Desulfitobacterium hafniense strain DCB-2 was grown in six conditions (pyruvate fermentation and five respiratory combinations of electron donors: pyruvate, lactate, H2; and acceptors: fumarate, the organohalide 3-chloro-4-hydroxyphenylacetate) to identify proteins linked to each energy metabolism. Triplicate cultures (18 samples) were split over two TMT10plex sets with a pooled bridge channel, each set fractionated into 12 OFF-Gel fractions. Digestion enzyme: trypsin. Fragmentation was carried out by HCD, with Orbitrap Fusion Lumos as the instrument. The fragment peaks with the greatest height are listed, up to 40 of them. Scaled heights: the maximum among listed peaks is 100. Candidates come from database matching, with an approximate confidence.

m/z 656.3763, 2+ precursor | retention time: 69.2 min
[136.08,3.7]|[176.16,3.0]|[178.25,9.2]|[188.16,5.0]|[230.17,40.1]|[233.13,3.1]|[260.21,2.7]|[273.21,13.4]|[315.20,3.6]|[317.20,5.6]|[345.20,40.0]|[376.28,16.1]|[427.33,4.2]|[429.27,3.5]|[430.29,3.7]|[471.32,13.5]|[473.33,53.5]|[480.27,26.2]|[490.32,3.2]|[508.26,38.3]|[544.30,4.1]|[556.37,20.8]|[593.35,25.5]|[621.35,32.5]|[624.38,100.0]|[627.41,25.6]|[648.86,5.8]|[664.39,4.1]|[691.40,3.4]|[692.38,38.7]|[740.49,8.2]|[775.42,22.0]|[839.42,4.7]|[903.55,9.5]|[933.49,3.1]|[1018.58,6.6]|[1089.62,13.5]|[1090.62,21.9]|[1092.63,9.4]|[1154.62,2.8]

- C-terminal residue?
  It is lysine (K).

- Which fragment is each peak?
  y1 376.28, y2 473.33, y4 691.40, b1 345.20, b2 508.26, b3 621.35, b4 692.38, b5 839.42, y3-CH4SO 556.37, y4-CH4SO 627.41, y5-CH4SO 740.49, y6-CH4SO 903.55, b5-CH4SO 775.42, a1 317.20, a2 480.27, a3 593.35, a4 664.39, precursor-CH4SO(2+) 624.38, imm. Y 136.08, whole tag 230.17

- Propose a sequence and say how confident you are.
  [TMT6plex]-DYIAM[Oxidation]PK[TMT6plex], probability 99%

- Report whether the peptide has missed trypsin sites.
  Count: 0.

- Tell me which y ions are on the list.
  y1, y2 and y4.